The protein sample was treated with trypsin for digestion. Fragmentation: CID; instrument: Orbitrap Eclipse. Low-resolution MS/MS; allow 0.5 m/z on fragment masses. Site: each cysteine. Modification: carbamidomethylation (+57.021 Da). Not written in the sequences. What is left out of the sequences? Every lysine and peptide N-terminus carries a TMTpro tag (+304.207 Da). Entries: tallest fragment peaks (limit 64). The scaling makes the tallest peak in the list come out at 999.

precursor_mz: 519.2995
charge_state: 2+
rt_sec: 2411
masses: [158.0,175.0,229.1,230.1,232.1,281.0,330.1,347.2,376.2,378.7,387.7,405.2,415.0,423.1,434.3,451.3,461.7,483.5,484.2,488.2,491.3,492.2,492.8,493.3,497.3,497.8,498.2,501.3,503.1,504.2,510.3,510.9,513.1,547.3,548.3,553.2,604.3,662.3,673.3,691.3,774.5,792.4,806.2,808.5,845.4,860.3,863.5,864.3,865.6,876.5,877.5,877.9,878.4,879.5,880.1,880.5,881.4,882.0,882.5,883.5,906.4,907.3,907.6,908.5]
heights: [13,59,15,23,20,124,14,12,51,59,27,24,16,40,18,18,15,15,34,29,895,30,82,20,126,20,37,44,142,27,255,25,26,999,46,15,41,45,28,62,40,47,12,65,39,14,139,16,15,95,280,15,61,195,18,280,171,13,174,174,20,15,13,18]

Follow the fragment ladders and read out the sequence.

Precursor neutral mass is 1036.584 Da (m/z 519.2995, charge state 2+).

y ladder, starting at 19.018 for water plus a proton, read from the C-terminus:
y1 175.0: +156.0 = R
y3 347.2: +172.2 = possibly A + T, or D + G
y5 547.3: +200.1 = possibly A + E, or L/I + S, or T + V
y6 662.3: +115.0 = D
Mass difference, last y ion to MH+: 375.3 = A with the terminal +304.21

b ladder from the N-terminus, baseline proton = 1.007:
b1 376.2: +375.2 = A with the terminal +304.21
b2 491.3: +115.1 = D
b3 604.3: +113.0 = L/I
b4 691.3: +87.0 = S
b5 792.4: +101.1 = T
b6 863.5: +71.1 = A
Spacing between the final b ion and MH+ minus water: 156.1 = R

Match = ADLSTAR, mass (calc.) = 1036.584 Da. The ladders do not distinguish L from I.

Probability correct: 0.99
Assigned peaks:
175.0,y1
347.2,y3
547.3,y5
662.3,y6
376.2,b1
491.3,b2
604.3,b3
691.3,b4
792.4,b5
863.5,b6
673.3,b4-H2O
774.5,b5-H2O
845.4,b6-H2O
510.3,precursor-H2O^2
492.2,b2 iso1
548.3,y5 iso1
864.3,b6 iso1